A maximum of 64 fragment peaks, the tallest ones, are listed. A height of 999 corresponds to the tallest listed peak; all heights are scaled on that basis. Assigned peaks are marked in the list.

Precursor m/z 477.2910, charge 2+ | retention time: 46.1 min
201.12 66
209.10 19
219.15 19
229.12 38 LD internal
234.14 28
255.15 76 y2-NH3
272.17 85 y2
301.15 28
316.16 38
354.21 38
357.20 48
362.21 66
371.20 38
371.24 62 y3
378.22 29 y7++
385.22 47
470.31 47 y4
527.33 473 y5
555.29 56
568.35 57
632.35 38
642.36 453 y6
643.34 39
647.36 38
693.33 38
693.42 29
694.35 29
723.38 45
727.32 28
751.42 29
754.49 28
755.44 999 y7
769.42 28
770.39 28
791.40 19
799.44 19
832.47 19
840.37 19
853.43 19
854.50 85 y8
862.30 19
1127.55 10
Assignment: VVLDGVVPR
Probability: 0.99
Also possible: none in contention
Modified residues: none
Formula: C43H76N12O12
Theoretical neutral mass: 952.5706 Da
Explained intensity: 69%
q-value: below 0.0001
Observed mass: 952.567 Da

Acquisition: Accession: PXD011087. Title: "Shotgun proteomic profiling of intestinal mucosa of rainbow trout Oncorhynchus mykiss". Taxonomy: Oncorhynchus mykiss. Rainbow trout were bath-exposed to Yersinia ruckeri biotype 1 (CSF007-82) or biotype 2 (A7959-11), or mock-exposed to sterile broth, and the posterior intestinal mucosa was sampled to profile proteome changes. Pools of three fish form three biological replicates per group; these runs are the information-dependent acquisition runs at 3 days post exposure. Sample conditions: material: posterior intestinal mucosa; treatment: Yersinia ruckeri biotype 2 (A7959-11) bath exposure; time: 3 days post exposure; extract: FASP tryptic digest. Digest: trypsin. Instrument used: TripleTOF 5600.